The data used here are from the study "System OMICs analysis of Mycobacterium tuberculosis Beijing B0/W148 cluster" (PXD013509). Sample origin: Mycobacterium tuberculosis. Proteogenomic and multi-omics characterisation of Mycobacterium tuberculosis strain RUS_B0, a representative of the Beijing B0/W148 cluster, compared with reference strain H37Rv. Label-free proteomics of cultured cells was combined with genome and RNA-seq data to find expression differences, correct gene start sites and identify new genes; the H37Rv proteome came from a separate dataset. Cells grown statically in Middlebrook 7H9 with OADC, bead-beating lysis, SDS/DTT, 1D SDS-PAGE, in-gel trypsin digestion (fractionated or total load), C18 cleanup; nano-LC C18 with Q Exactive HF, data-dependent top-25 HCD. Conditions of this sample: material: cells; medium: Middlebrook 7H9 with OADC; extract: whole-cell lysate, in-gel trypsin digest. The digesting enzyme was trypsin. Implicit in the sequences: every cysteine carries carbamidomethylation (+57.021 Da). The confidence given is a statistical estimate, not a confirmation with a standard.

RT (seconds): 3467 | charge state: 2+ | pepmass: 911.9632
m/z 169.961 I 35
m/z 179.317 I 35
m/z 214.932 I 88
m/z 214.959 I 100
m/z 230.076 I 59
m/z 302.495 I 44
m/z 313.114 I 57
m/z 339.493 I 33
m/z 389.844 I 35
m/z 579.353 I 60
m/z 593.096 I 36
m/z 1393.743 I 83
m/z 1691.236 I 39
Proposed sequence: DNTVGTDEALLDIYRK
Assignment confidence: 0.60
Runners-up: something else, 0.40
Neutral mass: 1821.912 Da
Annotated peaks: {"230.076": "b2", "313.114": "b3-H2O", "579.353": "y4", "1393.743": "y12"}